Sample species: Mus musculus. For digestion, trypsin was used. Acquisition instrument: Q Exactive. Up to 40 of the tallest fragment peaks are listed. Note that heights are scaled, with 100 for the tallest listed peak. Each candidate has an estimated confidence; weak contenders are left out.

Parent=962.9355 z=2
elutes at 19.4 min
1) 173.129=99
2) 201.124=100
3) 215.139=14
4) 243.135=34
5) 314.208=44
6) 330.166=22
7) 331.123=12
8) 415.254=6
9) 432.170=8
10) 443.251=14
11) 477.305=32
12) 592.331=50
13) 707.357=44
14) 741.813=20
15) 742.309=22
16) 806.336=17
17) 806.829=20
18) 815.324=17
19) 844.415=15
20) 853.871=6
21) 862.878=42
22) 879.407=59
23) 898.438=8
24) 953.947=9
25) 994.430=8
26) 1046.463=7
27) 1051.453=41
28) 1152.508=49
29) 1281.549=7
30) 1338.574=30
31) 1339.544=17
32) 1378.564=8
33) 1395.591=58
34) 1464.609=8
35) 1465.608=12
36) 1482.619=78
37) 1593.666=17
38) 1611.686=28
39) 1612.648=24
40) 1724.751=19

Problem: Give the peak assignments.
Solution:
y4: 477.305
y5 +D: 592.331
y6 +N[Deamidated]: 707.357
y8 +GD: 879.407
y9 +D: 994.430
y10 +G: 1051.453
y11 +T: 1152.508
y12 +E: 1281.549
y13 +G: 1338.574
y14 +G: 1395.591
y15 +S: 1482.619
y15^2: 741.813
y16^2 +E: 806.336
y17 +L: 1724.751
y17^2: 862.878
b2 +TV: 201.124
b3 +L: 314.208
b4 +E: 443.251
b11: 1046.463
y14-17: 1378.564
y15-18: 1464.609
y15-17: 1465.608
y16-18: 1593.666
y17-18^2: 853.871
a2: 173.129
a4: 415.254
internal LE-28: 215.139
internal LE: 243.135
internal LES: 330.166
internal ESGG: 331.123
y15^2 iso1: 742.309

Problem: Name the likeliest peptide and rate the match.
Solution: TVLESGGETGDGDN[Deamidated]DTTKK
Posterior probability: 0.99
Other candidates: -

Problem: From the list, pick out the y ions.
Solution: y4, y5, y6, y8, y9, y10, y11, y12, y13, y14, y15, y16 and y17.

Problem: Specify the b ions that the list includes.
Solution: b2, b3, b4 and b11.

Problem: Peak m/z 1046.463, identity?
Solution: The peak at m/z 1046.463 is assigned to b11, which represents the first 11 residues (TVLESGGETGD), charge 1+.